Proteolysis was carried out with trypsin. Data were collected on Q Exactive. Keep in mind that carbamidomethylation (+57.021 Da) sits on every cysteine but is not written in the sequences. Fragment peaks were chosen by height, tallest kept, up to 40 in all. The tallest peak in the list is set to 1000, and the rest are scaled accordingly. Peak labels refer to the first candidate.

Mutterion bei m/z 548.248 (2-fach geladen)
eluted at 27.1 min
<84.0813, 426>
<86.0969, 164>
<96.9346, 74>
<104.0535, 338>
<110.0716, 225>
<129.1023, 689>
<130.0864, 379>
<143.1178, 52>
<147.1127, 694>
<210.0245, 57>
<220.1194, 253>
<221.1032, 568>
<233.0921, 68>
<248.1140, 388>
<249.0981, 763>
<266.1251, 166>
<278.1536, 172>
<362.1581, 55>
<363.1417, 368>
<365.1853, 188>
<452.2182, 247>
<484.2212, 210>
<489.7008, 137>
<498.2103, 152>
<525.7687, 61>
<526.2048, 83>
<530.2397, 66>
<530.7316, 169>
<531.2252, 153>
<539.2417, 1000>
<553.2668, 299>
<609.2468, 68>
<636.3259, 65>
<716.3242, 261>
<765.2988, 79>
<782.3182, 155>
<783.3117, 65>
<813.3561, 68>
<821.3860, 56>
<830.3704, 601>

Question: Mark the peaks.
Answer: 84.0813: Imm-K-NH3 | 104.0535: Imm-M | 110.0716: Imm-H | 129.1023: y1-H2O | 130.0864: y1-NH3 | 147.1127: y1 | 248.1140: b2-H2O | 249.0981: b2-NH3 | 266.1251: b2 | 278.1536: y2 | 362.1581: b3-H2O | 363.1417: b3-NH3 | 365.1853: y3 | 452.2182: y4 | 484.2212: y8^2 | 526.2048: b4-NH3 | 539.2417: precursor-H2O^2 | 553.2668: y5 | 716.3242: y6 | 813.3561: y7-NH3 | 830.3704: y7

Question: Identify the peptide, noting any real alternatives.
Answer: QHNYTSSMK, probability 99%